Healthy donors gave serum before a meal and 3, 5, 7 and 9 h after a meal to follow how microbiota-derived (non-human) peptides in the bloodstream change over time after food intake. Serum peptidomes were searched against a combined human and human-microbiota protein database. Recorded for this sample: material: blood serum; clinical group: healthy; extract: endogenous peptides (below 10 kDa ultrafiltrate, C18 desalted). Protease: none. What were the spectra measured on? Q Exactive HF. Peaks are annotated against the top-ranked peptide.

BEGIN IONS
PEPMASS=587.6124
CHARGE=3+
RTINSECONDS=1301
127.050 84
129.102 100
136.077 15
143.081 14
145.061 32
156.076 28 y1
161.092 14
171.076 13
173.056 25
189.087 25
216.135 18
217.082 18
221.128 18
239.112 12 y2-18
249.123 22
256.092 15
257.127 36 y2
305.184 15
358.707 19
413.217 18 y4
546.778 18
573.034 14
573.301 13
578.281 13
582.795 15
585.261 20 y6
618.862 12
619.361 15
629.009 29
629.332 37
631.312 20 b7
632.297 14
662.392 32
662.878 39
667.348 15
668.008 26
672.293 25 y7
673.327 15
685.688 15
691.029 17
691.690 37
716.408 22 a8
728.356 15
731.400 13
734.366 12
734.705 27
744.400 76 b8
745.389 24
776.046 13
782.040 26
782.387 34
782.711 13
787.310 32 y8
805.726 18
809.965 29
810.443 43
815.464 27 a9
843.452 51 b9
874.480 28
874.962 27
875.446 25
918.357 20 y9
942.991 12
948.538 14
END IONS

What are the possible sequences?
ASGRTTGIVMDSGDGVTH
Confidence in the match: almost certain, 99%

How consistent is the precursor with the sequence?
Theory gives m/z 587.6126; the error is then -0.3 ppm.

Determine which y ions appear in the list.
y1, y2, y4, y6, y7, y8 and y9.